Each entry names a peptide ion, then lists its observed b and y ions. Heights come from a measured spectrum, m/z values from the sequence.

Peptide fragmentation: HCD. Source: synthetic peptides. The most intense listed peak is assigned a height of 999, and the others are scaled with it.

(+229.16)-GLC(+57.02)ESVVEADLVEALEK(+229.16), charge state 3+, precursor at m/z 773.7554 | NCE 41
287.192 (30)(b1) 376.276 (739)(y1) 400.276 (190)(b2) 505.318 (679)(y2)
560.306 (150)(b3) 618.402 (400)(y3) 689.349 (160)(b4) 689.440 (300)(y4)
776.381 (579)(b5) 818.482 (400)(y5) 875.449 (999)(b6) 917.551 (130)(y6)
974.518 (410)(b7) 1030.635 (20)(y7) 1103.560 (130)(b8) 1145.661 (20)(y8)
1174.598 (40)(b9) 1289.625 (430)(b10) 1402.708 (30)(b11)

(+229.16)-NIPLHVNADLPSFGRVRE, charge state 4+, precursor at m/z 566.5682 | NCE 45
148.060 (10)(y1) 304.162 (20)(y2) 344.213 (539)(b1) 382.214 (10)(y6++)
402.750 (90)(b5++) 452.284 (20)(b6++) 457.297 (999)(b2) 474.257 (150)(y8++)
509.306 (30)(b7++) 530.799 (250)(y9++) 544.824 (10)(b8++) 554.350 (200)(b3)
588.312 (20)(y10++) 602.338 (40)(b9++) 623.831 (10)(y11++) 667.434 (589)(b4)
680.852 (50)(y12++) 730.386 (40)(y13++) 804.493 (20)(b5) 850.453 (20)(y7)
947.506 (50)(y8) 1060.590 (10)(y9)

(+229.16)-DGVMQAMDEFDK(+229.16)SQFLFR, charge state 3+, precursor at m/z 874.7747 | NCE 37
175.119 (500)(y1) 322.187 (109)(y2) 345.197 (500)(b1) 402.219 (261)(b2)
435.271 (87)(y3) 501.287 (630)(b3) 577.848 (999)(y7++) 582.340 (109)(y4)
632.328 (586)(b4) 635.361 (65)(y8++) 708.896 (174)(y9++) 710.398 (65)(y5)
760.386 (348)(b5) 773.417 (478)(y10++) 797.430 (130)(y6) 830.930 (65)(y11++)
831.423 (348)(b6) 896.451 (43)(y12++) 913.447 (65)(b12++) 931.969 (87)(y13++)
956.963 (43)(b13++) 962.464 (109)(b7) 1020.992 (65)(b14++) 1061.519 (87)(y15++)
1077.491 (282)(b8) 1094.526 (65)(b15++) 1139.563 (109)(y17++) 1151.068 (65)(b16++)
1154.688 (87)(y7) 1206.533 (65)(b9) 1224.603 (87)(b17++) 1269.715 (43)(y8)
1416.784 (22)(y9) 1468.629 (87)(b11) 1660.853 (22)(y11)

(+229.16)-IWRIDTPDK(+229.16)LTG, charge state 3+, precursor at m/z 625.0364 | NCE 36
177.087 (20)(y2) 343.221 (80)(b3++) 430.258 (30)(y6++) 457.276 (999)(b5++)
507.800 (70)(b6++) 529.334 (50)(b2) 613.840 (300)(b8++) 647.429 (290)(y4)
762.456 (60)(y5) 765.927 (70)(y11++) 792.469 (20)(b9++) 859.509 (699)(y6)
913.546 (90)(b5) 960.556 (350)(y7) 1014.593 (30)(b6) 1075.583 (30)(y8)
1188.667 (30)(y9) 1226.673 (30)(b8)

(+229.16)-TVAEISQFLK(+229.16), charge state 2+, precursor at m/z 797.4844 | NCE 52
331.218 (999)(b1) 376.276 (230)(y1) 430.286 (529)(b2) 489.360 (80)(y2)
501.323 (410)(b3) 630.366 (420)(b4) 632.379 (10)(y9++) 636.428 (30)(y3)
743.450 (50)(b5) 830.482 (30)(b6)

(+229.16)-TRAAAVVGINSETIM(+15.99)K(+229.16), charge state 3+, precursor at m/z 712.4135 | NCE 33
262.159 (51)(y2++) 315.200 (13)(b4++) 318.701 (115)(y3++) 350.719 (64)(b5++)
369.225 (51)(y4++) 376.276 (563)(y1) 400.253 (205)(b6++) 433.746 (13)(y5++)
449.787 (307)(b7++) 477.262 (38)(y6++) 478.298 (922)(b8++) 487.319 (26)(b2)
523.311 (781)(y2) 534.840 (577)(b9++) 591.861 (999)(b10++) 635.377 (500)(b11++)
636.395 (371)(y3) 699.899 (845)(b12++) 737.443 (410)(y4) 750.423 (525)(b13++)
799.499 (179)(b6) 806.965 (154)(b14++) 866.485 (128)(y5) 880.482 (26)(b15++)
898.567 (166)(b7) 953.518 (141)(y6) 955.589 (320)(b8) 1067.560 (115)(y7)
1068.673 (141)(b9) 1182.716 (64)(b10) 1269.748 (26)(b11) 1398.790 (26)(b12)
1499.838 (13)(b13)

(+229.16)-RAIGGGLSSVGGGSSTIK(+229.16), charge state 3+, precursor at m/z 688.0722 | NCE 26
376.276 (799)(y1) 471.290 (200)(b8++) 489.360 (400)(y2) 514.806 (799)(b9++)
564.340 (999)(b10++) 590.407 (400)(y3) 592.851 (599)(b11++) 621.362 (400)(b12++)
649.873 (400)(b13++) 677.440 (400)(y4) 693.389 (400)(b14++) 736.905 (200)(b15++)
935.536 (599)(y8)

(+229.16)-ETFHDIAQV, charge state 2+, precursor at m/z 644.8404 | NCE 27
246.145 (180)(y2) 317.182 (100)(y3) 359.213 (10)(b1) 372.698 (70)(b4++)
430.211 (999)(b5++) 460.260 (20)(b2) 486.753 (659)(b6++) 522.272 (919)(b7++)
545.293 (10)(y5) 586.301 (909)(b8++) 607.329 (70)(b3) 682.352 (10)(y6)
744.388 (90)(b4) 859.415 (150)(b5) 972.499 (150)(b6) 1043.536 (200)(b7)

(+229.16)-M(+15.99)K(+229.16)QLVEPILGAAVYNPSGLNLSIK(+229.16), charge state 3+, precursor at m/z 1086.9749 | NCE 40
376.276 (987)(y1) 431.765 (111)(b3++) 488.307 (259)(b4++) 489.360 (370)(y2)
537.841 (333)(b5++) 576.392 (789)(y3) 602.362 (999)(b6++) 650.889 (617)(b7++)
689.476 (358)(y4) 707.431 (715)(b8++) 734.464 (49)(b2) 763.973 (382)(b9++)
792.483 (679)(b10++) 803.519 (419)(y5) 828.002 (493)(b11++) 862.522 (74)(b3)
863.521 (296)(b12++) 916.603 (86)(y6) 973.624 (259)(y7) 975.606 (173)(b4)
1060.656 (173)(y8) 1074.675 (185)(b5) 1157.709 (900)(y9) 1203.717 (370)(b6)
1271.752 (197)(y10) 1434.815 (99)(y11)

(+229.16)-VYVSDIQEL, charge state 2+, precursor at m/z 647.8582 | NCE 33
132.102 (80)(y1) 261.145 (40)(y2) 329.239 (70)(b1) 492.302 (100)(b2)
591.370 (130)(b3) 678.402 (90)(b4) 793.429 (999)(b5) 906.513 (340)(b6)
1034.572 (160)(b7) 1163.615 (20)(b8)

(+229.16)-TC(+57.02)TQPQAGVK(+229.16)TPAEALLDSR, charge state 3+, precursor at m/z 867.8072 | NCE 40
175.119 (180)(y1) 262.151 (999)(y2) 331.218 (120)(b1) 377.178 (30)(y3)
490.262 (20)(y4) 491.249 (110)(b2) 592.296 (150)(b3) 603.346 (20)(y5)
674.383 (120)(y6) 715.414 (40)(y11++) 720.355 (410)(b4) 764.948 (30)(y12++)
765.429 (130)(b10++) 793.459 (40)(y13++) 803.426 (40)(y7) 815.953 (80)(b11++)
817.408 (10)(b5) 828.978 (40)(y14++) 864.479 (10)(b12++) 874.463 (10)(y8)
899.998 (10)(b13++) 941.533 (120)(y16++) 945.466 (90)(b6) 964.519 (80)(b14++)
971.516 (230)(y9) 1000.038 (60)(b15++) 1016.503 (60)(b7) 1056.580 (30)(b16++)
1072.563 (100)(y10) 1073.525 (90)(b8) 1170.635 (30)(b18++) 1172.593 (60)(b9)
1214.151 (30)(b19++) 1429.821 (50)(y11) 1585.911 (30)(y13) 1656.948 (20)(y14)
1882.060 (20)(y16)

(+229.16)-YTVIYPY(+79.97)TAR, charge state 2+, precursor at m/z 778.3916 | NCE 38
175.119 (739)(y1) 246.156 (160)(y2) 347.204 (110)(y3) 393.234 (629)(b1)
494.281 (619)(b2) 593.350 (829)(b3) 687.286 (589)(y5) 706.434 (999)(b4)
850.349 (539)(y6) 869.497 (619)(b5) 963.434 (390)(y7) 1062.502 (220)(y8)
1163.550 (320)(y9)